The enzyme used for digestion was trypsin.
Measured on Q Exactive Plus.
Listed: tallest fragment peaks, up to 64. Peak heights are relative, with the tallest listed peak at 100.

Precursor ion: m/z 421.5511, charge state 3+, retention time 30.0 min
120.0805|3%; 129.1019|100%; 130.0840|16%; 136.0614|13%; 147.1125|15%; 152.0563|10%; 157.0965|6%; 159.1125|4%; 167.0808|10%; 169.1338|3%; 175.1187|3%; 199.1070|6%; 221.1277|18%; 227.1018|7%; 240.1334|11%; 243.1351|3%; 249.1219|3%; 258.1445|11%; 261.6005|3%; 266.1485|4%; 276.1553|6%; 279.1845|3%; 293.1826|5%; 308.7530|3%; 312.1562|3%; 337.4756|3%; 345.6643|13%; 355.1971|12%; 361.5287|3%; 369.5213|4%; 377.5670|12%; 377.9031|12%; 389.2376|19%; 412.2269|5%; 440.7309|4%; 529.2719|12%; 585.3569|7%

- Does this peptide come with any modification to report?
  Yes. Modification(s): phosphorylation on S6.

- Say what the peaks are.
  - y1, 147.1125
- y2, 276.1553
- y3, 389.2376
- y5, 585.3569
- y5++, 293.1826
- y7++, 440.7309
- y9+++, 369.5213
- b2, 157.0965
- y1-NH3, 130.0840
- y2-H2O, 258.1445
- a2, 129.1019
- int(PE-CO), 199.1070
- int(PE), 227.1018
- int(LE), 243.1351
- int(PEK), 355.1971

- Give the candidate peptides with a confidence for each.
  GVPEKS(ph)PVLEK
ID confidence: 0.99
Lower-ranked matches: none in contention